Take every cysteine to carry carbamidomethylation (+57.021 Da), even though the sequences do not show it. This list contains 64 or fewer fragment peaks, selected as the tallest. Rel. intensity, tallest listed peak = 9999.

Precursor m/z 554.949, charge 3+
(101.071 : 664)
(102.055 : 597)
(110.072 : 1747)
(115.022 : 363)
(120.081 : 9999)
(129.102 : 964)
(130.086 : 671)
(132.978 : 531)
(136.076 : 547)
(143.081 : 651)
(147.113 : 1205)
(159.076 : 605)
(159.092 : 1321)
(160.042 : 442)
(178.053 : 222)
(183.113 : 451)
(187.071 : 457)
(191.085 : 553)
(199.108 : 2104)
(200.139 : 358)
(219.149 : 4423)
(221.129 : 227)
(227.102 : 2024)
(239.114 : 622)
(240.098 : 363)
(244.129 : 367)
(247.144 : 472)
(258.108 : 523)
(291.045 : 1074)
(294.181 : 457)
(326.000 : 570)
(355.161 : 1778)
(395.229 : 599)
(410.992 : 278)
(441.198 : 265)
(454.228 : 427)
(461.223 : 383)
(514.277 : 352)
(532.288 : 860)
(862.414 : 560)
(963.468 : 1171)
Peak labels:
| m/z | ion |
|---|---|
| 101.071 | imm Q |
| 102.055 | imm E |
| 110.072 | imm H |
| 120.081 | imm F |
| 129.102 | y1-H2O |
| 130.086 | y1-NH3 |
| 147.113 | y1 |
| 159.076 | internal-TG |
| 159.092 | imm W |
| 199.108 | internal-PE-CO |
| 219.149 | a2 |
| 227.102 | internal-PE |
| 239.114 | internal-HT |
| 240.098 | internal-EQ-H2O |
| 247.144 | b2 |
| 258.108 | internal-EQ |
| 294.181 | y2 |
| 355.161 | internal-PEQ |
| 395.229 | y3 |
| 454.228 | internal-VPEQ |
| 514.277 | y4-H2O |
| 532.288 | y4 |
| 862.414 | y7 |
| 963.468 | y8 |
Candidate peptides:
1. FVPEQVTGSWHTFK 99%
Molecular formula: C79H111N19O21
Calculated monoisotopic mass: 1661.8202 Da
Matched intensity: 82%
Backbone bonds with an ion: 7 of 13
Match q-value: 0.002
Order taken from the database: F1-V2, P3-V6, G8-W10

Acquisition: Biological source: Rattus norvegicus. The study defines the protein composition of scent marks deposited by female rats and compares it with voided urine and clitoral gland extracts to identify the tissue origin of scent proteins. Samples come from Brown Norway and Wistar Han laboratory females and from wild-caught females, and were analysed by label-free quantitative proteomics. Proteins were proteolysed with trypsin.